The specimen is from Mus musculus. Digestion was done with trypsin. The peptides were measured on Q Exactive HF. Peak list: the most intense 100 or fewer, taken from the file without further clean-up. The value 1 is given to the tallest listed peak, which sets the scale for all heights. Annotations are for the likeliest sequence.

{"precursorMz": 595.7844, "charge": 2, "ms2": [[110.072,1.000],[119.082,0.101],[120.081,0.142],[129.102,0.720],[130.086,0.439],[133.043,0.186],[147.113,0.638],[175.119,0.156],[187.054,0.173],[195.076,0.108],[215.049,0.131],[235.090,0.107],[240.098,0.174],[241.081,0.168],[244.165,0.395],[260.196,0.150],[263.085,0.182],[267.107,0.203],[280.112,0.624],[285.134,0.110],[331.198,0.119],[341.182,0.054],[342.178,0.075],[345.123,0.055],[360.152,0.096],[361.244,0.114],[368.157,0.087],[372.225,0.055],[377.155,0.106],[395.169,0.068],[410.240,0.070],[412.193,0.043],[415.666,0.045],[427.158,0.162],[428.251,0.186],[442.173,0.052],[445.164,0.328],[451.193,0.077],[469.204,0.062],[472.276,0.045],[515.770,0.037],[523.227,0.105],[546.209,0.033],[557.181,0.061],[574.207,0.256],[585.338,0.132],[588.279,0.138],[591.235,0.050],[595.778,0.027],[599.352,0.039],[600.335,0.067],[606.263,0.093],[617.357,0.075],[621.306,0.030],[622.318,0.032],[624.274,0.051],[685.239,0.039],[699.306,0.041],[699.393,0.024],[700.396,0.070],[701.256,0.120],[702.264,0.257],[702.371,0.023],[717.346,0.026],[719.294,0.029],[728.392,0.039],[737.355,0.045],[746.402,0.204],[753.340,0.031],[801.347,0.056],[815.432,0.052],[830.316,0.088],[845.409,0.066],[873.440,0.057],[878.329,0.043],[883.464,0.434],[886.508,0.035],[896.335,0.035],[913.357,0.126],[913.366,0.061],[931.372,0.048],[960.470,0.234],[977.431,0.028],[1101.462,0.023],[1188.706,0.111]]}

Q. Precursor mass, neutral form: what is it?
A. 1189.554 Da, calculated as (m/z − 1.00728) × 2.

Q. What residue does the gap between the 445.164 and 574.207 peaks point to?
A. A gap of 129.043 fits glutamate (E), residue mass 129.043.

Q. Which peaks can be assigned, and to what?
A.
ion	m/z
immonium H	110.072
y1-H2O+	129.102
y1+	147.113
a2+	280.112
y1-NH3+	130.086
y7+	883.464
b3+	445.164
b5+	702.264
b4+	574.207
y6+	746.402
internal HE	267.107
a1+	133.043
b3-H2O+	427.158
y2+	260.196
immonium F	120.081
y3+	361.244
internal FH	285.134
internal HEQ-H2O	377.155
internal HEQQ	523.227
b6+	830.316
y5+	617.357
internal HEQ	395.169
y5-NH3+	600.335
b7-H2O+	913.366
b7+	931.372
b6++	415.666
y4-NH3+	472.276
y6-H2O+	728.392
b5-NH3+	685.239
y5-H2O+	599.352
y8++	515.770
a4+	546.209

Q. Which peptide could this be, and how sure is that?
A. C[Carbamidomethyl]FHEQQTLK (prob. 0.99)

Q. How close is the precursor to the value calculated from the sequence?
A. m/z calculated: 595.7848. Resulting error: -0.6 ppm.